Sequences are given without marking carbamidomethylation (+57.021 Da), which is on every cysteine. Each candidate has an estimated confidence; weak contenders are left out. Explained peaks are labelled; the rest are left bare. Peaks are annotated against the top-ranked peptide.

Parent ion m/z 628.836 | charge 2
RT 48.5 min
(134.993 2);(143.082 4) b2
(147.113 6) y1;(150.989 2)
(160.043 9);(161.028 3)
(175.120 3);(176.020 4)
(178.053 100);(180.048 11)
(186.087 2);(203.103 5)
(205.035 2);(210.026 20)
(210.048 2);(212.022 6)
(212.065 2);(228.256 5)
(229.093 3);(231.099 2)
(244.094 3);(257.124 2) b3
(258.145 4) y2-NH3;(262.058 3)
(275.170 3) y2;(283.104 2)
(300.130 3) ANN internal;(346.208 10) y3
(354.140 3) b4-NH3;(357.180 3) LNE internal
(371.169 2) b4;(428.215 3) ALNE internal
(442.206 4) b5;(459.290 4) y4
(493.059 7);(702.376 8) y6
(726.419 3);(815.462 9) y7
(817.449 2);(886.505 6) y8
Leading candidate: AANNALNEIAQK (confidence 99%)
Modifications: none
Theoretical neutral mass: 1255.6521 Da
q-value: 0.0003
Measured neutral mass: 1255.657 Da
Order taken from the database: N7-E8

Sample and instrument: Source organism: Temnothorax nylanderi. The study asks how the cestode Anomotaenia brevis changes its ant intermediate host Temnothorax nylanderi, which lives longer and changes behaviour and colour when infected. Haemolymph proteomes of infected ants and uninfected ants were compared to find parasite-secreted proteins and shifts in host proteins. Protease used: trypsin. Fragmentation was carried out by HCD, with Q Exactive HF as the instrument.